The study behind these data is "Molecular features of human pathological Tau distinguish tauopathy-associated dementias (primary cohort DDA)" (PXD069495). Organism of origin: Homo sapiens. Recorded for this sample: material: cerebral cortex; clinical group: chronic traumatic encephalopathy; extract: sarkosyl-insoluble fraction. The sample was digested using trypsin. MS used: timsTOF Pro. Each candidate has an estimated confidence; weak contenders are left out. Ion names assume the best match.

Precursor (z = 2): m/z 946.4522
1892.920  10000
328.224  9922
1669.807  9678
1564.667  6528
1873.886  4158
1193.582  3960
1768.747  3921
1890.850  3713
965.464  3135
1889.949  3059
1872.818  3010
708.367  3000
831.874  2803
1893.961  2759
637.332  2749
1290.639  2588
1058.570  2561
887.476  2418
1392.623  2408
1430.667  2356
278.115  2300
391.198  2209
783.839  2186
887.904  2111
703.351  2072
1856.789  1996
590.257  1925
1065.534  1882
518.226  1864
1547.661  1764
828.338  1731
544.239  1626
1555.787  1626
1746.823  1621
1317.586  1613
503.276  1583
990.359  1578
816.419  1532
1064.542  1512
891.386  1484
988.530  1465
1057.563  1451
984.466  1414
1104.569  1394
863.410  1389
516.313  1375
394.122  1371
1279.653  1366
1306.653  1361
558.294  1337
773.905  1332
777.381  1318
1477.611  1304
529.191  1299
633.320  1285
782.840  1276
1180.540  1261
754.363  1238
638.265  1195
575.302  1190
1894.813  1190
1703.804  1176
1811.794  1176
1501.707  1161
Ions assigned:
m/z 328.224: y3
m/z 1564.667: b13
m/z 1392.623: b11
m/z 1430.667: y12
m/z 278.115: b2
m/z 391.198: b3
m/z 887.904: b15++
m/z 1547.661: b13-NH3
m/z 1317.586: y11
m/z 558.294: b5-NH3
m/z 782.840: b13++
m/z 1501.707: y13
Ranking:
* YNLAIEEHC[Propionamide]TFGDPIV (90%)
PTMs: propionamide on C9
Formula: C85H126N20O27S
Monoisotopic mass: 1890.8822 Da
Intensity explained: 23%
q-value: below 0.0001
Protein: Cathepsin Z (CTSZ, Q9UBR2)
Location: 288-303
Protein's organism: Homo sapiens